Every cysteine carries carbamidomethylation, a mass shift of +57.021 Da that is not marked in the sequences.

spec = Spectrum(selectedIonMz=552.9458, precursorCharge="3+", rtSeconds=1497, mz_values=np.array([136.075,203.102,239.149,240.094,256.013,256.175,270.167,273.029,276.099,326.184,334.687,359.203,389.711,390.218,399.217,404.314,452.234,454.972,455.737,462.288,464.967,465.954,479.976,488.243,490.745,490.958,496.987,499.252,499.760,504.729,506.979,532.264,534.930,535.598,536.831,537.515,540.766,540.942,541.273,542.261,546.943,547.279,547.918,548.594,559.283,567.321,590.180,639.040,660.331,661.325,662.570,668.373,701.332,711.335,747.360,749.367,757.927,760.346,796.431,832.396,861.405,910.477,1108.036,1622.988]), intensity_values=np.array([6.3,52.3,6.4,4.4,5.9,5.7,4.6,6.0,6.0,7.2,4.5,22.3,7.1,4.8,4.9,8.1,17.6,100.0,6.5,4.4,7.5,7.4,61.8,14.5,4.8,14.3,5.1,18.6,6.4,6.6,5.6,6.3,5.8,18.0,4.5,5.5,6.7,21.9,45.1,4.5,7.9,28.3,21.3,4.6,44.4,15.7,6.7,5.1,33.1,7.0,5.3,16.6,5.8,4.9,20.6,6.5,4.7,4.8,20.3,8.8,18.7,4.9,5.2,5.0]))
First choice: VRPDVTQNSTAEPSR, probability 99%
Modified residues: none | Formula: C67H113N23O26 | Calculated mass: 1655.8227 Da | Precursor mass error: -4.3 ppm | Protein match: F-BAR domain only protein 1 (FCHO1, O14526) | Precursor neutral mass: 1655.816 Da
Peak identities:
239.149: b2-NH3
256.175: b2
334.687: b6(2+)
359.203: y3
389.711: b7-H2O(2+)
455.737: b8(2+)
488.243: y4
490.745: b9-NH3(2+)
499.252: b9(2+)
540.766: b10-H2O(2+)
541.273: y5-H2O
542.261: y5-NH3
546.943: p-H2O(3+)
547.279: p-NH3(3+)
559.283: y5
567.321: b5
660.331: y6
668.373: b6
701.332: y13(2+)
747.360: y7
796.431: b7
861.405: y8
910.477: b8

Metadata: This one is from Homo sapiens. These are HCD spectra.